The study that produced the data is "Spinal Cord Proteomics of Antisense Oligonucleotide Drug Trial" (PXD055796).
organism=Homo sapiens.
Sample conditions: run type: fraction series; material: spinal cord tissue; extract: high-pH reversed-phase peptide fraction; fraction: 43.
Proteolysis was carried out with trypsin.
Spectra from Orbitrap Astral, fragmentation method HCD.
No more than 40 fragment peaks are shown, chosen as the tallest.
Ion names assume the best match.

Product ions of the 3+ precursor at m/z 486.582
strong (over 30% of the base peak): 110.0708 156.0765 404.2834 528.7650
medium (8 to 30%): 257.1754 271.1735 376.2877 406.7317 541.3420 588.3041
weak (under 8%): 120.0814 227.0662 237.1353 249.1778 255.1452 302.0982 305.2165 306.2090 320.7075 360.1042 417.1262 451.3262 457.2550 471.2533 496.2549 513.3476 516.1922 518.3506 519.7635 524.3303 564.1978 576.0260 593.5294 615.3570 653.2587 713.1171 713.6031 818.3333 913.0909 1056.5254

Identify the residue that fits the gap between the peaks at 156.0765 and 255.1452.
The step is 99.0687; valine (V) has residue mass 99.0684 and matches it.

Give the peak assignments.
y1 156.0765 | y2 255.1452 | y7 818.3333 | b1 404.2834 | b2 541.3420 | b2++ 271.1735 | b3++ 320.7075 | b5++ 406.7317 | b6++ 471.2533 | b7 1056.5254 | b7++ 528.7650 | y2-H2O 237.1353 | b7-H2O++ 519.7635 | a1 376.2877 | a2 513.3476 | int. GDE 302.0982 | int. DED 360.1042 | int. GDED 417.1262 | H immonium 110.0708 | F immonium 120.0814 | whole tag 305.2165

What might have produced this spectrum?
[TMTpro]-VHVGDEDFVH (confidence 99%)